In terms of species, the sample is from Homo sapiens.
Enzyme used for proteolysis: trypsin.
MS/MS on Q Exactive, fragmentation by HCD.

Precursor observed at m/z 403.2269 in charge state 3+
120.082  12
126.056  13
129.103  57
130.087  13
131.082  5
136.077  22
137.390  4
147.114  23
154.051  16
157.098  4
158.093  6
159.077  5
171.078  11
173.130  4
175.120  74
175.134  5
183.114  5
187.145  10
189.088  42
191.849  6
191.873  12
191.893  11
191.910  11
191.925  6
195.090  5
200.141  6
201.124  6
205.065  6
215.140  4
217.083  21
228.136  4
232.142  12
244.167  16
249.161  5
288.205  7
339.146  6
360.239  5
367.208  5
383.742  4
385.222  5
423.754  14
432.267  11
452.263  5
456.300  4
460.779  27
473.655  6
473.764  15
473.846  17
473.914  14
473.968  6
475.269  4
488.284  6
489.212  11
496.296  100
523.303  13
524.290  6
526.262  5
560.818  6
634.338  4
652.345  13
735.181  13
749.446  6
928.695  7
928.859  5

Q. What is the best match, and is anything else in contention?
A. SEAGPGPRPLAR (confidence 99%)

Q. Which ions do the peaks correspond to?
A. {"175.120": "y1", "456.300": "y4", "383.742": "y7^2", "432.267": "y8^2", "460.779": "y9^2", "496.296": "y10^2", "560.818": "y11^2", "217.083": "b2", "158.093": "y1-17", "749.446": "y7-17", "423.754": "y8-17^2", "452.263": "y9-17^2", "189.088": "a2"}